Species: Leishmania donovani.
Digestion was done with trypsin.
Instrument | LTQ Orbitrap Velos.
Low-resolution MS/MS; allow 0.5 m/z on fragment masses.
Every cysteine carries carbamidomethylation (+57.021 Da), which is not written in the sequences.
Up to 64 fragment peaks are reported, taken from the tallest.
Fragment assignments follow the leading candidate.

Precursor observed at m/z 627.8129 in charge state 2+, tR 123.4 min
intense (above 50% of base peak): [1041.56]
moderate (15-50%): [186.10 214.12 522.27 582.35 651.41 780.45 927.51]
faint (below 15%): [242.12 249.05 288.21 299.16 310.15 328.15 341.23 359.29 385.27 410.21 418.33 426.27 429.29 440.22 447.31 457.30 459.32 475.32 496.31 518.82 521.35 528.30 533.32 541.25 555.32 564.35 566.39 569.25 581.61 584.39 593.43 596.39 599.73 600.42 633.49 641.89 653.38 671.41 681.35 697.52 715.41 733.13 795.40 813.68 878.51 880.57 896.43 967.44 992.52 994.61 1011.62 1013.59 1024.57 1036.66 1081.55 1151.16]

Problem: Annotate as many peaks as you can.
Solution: a2 = 186.10; b2 = 214.12; y2 = 288.21; b3-H2O = 310.15; b3 = 328.15; y3-H2O = 341.23; y3 = 359.29; a4 = 447.31; b4-H2O = 457.30; b4 = 475.32; y8++ = 521.35; y4 = 522.27; y5 = 651.41; b6-H2O = 715.41; y6 = 780.45; b7-H2O = 878.51; b7 = 896.43; y7 = 927.51; b8 = 967.44; y8-NH3 = 1024.57; y8 = 1041.56

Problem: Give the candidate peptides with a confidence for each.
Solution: NVNFEEYALR, probability 99%

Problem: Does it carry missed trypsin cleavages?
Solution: No.

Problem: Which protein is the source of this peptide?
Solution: Probable eukaryotic initiation factor 4A (CGC20_0765, A0A3Q8IEU7), residues 29 to 38.

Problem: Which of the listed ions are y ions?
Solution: y2, y3, y4, y5, y6, y7 and y8.